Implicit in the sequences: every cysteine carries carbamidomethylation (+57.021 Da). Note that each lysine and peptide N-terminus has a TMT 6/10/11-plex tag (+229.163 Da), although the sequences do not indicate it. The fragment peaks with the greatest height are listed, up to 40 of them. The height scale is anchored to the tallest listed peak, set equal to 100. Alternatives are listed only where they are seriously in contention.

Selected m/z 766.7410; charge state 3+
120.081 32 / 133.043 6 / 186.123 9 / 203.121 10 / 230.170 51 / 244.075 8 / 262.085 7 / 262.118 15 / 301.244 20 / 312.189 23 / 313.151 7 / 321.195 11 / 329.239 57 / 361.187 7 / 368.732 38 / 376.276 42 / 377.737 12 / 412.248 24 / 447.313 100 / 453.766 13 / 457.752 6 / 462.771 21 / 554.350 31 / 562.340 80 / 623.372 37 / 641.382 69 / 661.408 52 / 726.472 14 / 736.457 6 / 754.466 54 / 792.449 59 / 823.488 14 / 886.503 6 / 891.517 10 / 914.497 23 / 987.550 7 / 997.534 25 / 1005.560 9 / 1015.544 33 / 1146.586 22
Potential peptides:
1) VPQSICTMFNVMVDAK, very strong, 99%
Explained intensity: 83%; Bond coverage: 14 of 15; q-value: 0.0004; Taxon: Rattus norvegicus; Stretches of unproven order: P2-Q3
Assigned peaks: 120.081 (F immonium); 133.043 (C(cam) immonium); 230.170 (intact tag); 244.075 (CT-H2O internal); 262.085 (CT internal); 262.118 (FN internal); 301.244 (a1); 313.151 (PQS internal); 329.239 (b1); 361.187 (FNV internal); 376.276 (y1); 447.313 (y2); 554.350 (b3); 562.340 (y3); 623.372 (b4-H2O); 641.382 (b4); 661.408 (y4); 726.472 (a5); 736.457 (b5-H2O); 754.466 (b5); 792.449 (y5); 886.503 (a6); 891.517 (y6); 914.497 (b6); 987.550 (y7-H2O); 997.534 (b7-H2O); 1005.560 (y7); 1015.544 (b7); 1146.586 (b8)

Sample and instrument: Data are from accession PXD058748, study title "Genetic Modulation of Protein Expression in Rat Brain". Species: Rattus norvegicus. Experimental condition: material: whole brain. The digestion used trypsin. Run on Orbitrap Fusion, fragmented with HCD.